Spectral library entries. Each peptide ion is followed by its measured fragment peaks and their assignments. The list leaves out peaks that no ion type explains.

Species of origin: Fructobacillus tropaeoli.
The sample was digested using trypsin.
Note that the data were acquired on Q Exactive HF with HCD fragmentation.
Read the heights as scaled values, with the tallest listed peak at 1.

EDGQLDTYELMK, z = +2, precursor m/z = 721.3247
  84.045 0.39 = imm(E-H2O)
  84.081 0.26 = imm(K-NH3)
  86.097 0.76 = imm(L/I)
  101.071 0.45 = imm(Q)
  102.055 0.38 = a(1)+
  129.102 0.55 = y(1)-H2O+
  130.086 0.27 = y(1)-NH3+
  136.076 0.38 = imm(Y)
  147.113 0.77 = y(1)+
  217.081 0.25 = a(2)+
  227.066 0.74 = b(2)-H2O+
  245.075 0.33 = b(2)+
  278.153 0.62 = y(2)+
  284.084 0.27 = b(3)-H2O+
  301.114 1.00 = int DGQ
  391.238 0.54 = y(3)+
  412.146 0.69 = b(4)-H2O+
  509.188 0.27 = int DTYE
  520.279 0.17 = y(4)+
  683.342 0.20 = y(5)+
  784.387 0.18 = y(6)+
ID confidence: good

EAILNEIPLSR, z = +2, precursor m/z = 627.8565
  70.066 0.05 = imm(P)
  84.045 0.03 = imm(E-H2O)
  86.097 1.00 = imm(L/I)
  102.055 0.05 = a(1)+
  157.133 0.04 = int AI-CO
  173.092 0.11 = a(2)+
  175.119 0.06 = y(1)+
  183.076 0.08 = b(2)-H2O+
  185.128 0.05 = int AI
  199.180 0.06 = int IL-CO
  201.087 0.41 = b(2)+
  227.175 0.03 = int IL
  228.134 0.04 = int LN
  244.093 0.04 = int NE
  296.161 0.06 = b(3)-H2O+
  314.171 0.14 = b(3)+
  357.176 0.07 = int LNE
  455.263 0.04 = y(4)-NH3+
  472.287 0.37 = y(4)+
  585.372 0.12 = y(5)+
  652.336 0.02 = b(6)-H2O+
  714.412 0.06 = y(6)+
  828.457 0.06 = y(7)+
ID confidence: firm

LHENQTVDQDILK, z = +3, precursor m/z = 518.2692
  72.081 0.82 = imm(V)
  74.061 0.59 = y(1)++
  84.045 0.44 = imm(E-H2O)
  84.081 0.20 = imm(K-NH3)
  86.097 1.00 = imm(L/I)
  87.056 0.08 = imm(N)
  101.071 0.33 = imm(Q)
  110.072 0.14 = imm(H)
  129.102 0.20 = y(1)-H2O+
  130.086 0.13 = y(1)-NH3+
  147.113 0.29 = y(1)+
  201.122 0.07 = int TV
  244.093 0.10 = int EN
  251.151 0.22 = b(2)+
  260.197 0.20 = y(2)+
  359.119 0.19 = int DQD
  380.191 0.09 = b(3)+
  494.232 0.07 = b(4)+
  622.289 0.12 = b(5)+
  705.330 0.07 = b(6)-H2O+
  731.390 0.18 = y(6)+
ID confidence: firm

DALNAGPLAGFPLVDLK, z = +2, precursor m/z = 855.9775
  70.066 0.21 = imm(P)
  72.081 0.20 = imm(V)
  84.081 0.05 = imm(K-NH3)
  86.097 1.00 = imm(L/I)
  120.081 0.06 = imm(F)
  129.102 0.08 = y(1)-H2O+
  130.086 0.06 = y(1)-NH3+
  147.113 0.16 = y(1)+
  155.081 0.05 = int GP
  159.076 0.11 = a(2)+
  183.149 0.11 = int PL-CO
  186.087 0.19 = int NA
  187.072 0.28 = b(2)+
  211.144 0.10 = int PL
  228.134 0.19 = int LN
  260.197 0.16 = y(2)+
  299.171 0.09 = int ALN
  300.155 0.18 = b(3)+
  310.212 0.06 = int PLV
  339.202 0.05 = int AGPL
  375.224 0.19 = y(3)+
  414.199 0.09 = b(4)+
  425.240 0.16 = int PLVD
  468.210 0.05 = b(5)-NH3+
  474.288 0.05 = y(4)+
  485.235 0.17 = b(5)+
  525.231 0.06 = b(6)-NH3+
  684.430 0.23 = y(6)+
ID confidence: firm

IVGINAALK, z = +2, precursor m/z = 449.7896
  72.081 0.24 = imm(V)
  84.081 0.08 = imm(K-NH3)
  86.097 1.00 = imm(L/I)
  129.102 0.08 = y(1)-H2O+
  130.086 0.06 = y(1)-NH3+
  147.113 0.12 = y(1)+
  185.165 0.42 = a(2)+
  213.160 0.07 = b(2)+
  257.124 0.03 = int NAA
  260.196 0.03 = y(2)+
  285.156 0.03 = int GIN
  331.233 0.03 = y(3)+
  356.193 0.04 = int GINA
  402.273 0.03 = y(4)+
  516.316 0.03 = y(5)+
  686.419 0.15 = y(7)+
  785.490 0.02 = y(8)+
ID confidence: firm